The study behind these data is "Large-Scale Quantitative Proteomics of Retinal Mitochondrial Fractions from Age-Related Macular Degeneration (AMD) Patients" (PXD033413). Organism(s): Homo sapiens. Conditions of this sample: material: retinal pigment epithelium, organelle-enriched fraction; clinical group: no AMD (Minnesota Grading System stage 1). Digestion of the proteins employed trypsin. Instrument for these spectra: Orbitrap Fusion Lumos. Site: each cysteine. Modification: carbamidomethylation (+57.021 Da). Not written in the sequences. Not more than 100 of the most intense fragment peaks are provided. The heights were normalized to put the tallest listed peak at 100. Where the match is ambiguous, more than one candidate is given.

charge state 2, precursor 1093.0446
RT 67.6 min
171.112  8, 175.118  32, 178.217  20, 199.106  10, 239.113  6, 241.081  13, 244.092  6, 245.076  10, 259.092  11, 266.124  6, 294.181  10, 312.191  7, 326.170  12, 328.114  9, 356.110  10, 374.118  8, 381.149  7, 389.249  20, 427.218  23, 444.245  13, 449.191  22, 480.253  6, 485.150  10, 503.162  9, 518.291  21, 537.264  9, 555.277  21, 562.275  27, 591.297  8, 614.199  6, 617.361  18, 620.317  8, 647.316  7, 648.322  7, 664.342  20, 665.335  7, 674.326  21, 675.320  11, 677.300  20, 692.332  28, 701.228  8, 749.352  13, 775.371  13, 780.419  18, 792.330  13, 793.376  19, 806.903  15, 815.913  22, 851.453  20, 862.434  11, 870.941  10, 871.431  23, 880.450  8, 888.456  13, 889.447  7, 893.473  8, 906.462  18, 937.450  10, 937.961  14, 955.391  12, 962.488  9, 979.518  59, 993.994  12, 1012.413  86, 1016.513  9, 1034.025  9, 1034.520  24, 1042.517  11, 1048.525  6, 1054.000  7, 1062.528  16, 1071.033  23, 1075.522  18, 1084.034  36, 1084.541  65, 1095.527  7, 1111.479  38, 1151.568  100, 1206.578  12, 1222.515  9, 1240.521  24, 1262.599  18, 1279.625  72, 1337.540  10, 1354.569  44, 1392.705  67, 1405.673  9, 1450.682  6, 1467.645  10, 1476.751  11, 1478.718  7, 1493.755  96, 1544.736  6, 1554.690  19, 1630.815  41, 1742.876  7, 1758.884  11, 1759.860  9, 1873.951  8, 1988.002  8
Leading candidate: TPLDQHTLQGDQAYVETIR (99%)
Molecular formula: C94H149N27O33; Theoretical neutral mass: 2184.0811 Da; Error: -3.0 ppm; Intensity explained: 62%; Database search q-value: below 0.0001; Taxon: Homo sapiens; Residues whose order the peaks leave open: G10-D11, T17-I18
Peak assignments: 175.118 -> y1; 389.249 -> y3; 518.291 -> y4; 617.361 -> y5; 780.419 -> y6; 851.453 -> y7; 979.518 -> y8; 1151.568 -> y10; 1279.625 -> y11; 1392.705 -> y12; 1493.755 -> y13; 1630.815 -> y14; 815.913 -> y14 2+; 1758.884 -> y15; 937.450 -> y16 2+; 993.994 -> y17 2+; 1042.517 -> y18 2+; 199.106 -> b2; 312.191 -> b3; 427.218 -> b4; 555.277 -> b5; 692.332 -> b6; 793.376 -> b7; 906.462 -> b8; 1034.520 -> b9; 1206.578 -> b11; 1405.673 -> b13; 962.488 -> y8-NH3; 1262.599 -> y11-NH3; 1476.751 -> y13-NH3; 806.903 -> y14-H2O 2+; 870.941 -> y15-H2O 2+; 871.431 -> y15-NH3 2+; 294.181 -> b3-H2O; 537.264 -> b5-H2O; 674.326 -> b6-H2O; 775.371 -> b7-H2O; 888.456 -> b8-H2O; 889.447 -> b8-NH3; 1016.513 -> b9-H2O; 171.112 -> a2; 664.342 -> a6; 1084.034 -> precursor-H2O 2+; 1084.541 -> precursor-NH3 2+; 239.113 -> int. HT; 244.092 -> int. DQ; 266.124 -> int. QH; 326.170 -> int. PLD; 381.149 -> int. DQH; 480.253 -> int. QHTL
Likely also present: EDEEESLNEVGYDDIGGCR (2+), giving 245.076 -> b2; 374.118 -> b3; 449.191 -> y4; 503.162 -> b4; 562.275 -> y5; 677.300 -> y6; 792.330 -> y7; 955.391 -> y8; 1012.413 -> y9; 1111.479 -> y10; 1240.521 -> y11; 1354.569 -> y12; 1467.645 -> y13; 1554.690 -> y14